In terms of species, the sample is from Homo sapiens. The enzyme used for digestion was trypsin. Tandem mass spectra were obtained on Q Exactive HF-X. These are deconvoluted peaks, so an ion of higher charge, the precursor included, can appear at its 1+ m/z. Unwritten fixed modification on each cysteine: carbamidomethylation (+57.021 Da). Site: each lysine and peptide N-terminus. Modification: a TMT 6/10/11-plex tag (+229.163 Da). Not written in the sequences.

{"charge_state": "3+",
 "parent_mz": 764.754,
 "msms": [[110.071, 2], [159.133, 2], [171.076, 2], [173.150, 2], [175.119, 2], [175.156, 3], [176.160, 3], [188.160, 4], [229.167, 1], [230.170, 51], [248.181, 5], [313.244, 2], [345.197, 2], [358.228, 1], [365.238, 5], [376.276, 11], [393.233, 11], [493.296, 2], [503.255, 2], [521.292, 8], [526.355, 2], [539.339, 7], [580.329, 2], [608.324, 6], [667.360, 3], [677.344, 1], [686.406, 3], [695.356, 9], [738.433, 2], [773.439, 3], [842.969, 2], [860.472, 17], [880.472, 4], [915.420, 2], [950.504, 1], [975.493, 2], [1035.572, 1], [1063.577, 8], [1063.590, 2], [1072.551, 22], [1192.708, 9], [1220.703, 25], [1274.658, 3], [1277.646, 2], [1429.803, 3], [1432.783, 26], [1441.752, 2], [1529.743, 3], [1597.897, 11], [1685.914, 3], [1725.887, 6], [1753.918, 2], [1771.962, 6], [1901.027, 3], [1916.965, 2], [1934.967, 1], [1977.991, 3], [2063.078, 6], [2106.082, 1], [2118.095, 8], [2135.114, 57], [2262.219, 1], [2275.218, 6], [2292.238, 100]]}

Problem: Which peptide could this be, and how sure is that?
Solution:
  YQSSPAKPDSSFYK	0.99

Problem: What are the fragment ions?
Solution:
230.170	whole tag
365.238	a(1)
376.276	y(1)
393.233	b(1)
493.296	a(2)
521.292	b(2)
526.355	int(PAK)
539.339	y(2)
580.329	a(3)
608.324	b(3)
667.360	a(4)
677.344	b(4)-H2O
686.406	y(3)
695.356	b(4)
738.433	int(PAKPD)
773.439	y(4)
842.969	y(11)^2
860.472	y(5)
975.493	y(6)
1072.551	y(7)
1192.708	a(7)
1220.703	b(7)
1429.803	y(8)
1432.783	b(9)
1597.897	y(10)
1753.918	b(12)
1771.962	y(12)
1916.965	b(13)
2292.238	parent

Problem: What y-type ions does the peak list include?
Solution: y1, y2, y3, y4, y5, y6, y7, y8, y10, y11 and y12.

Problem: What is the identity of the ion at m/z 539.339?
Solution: m/z 539.339 = y(2); the last 2 residues (YK), charge 1+.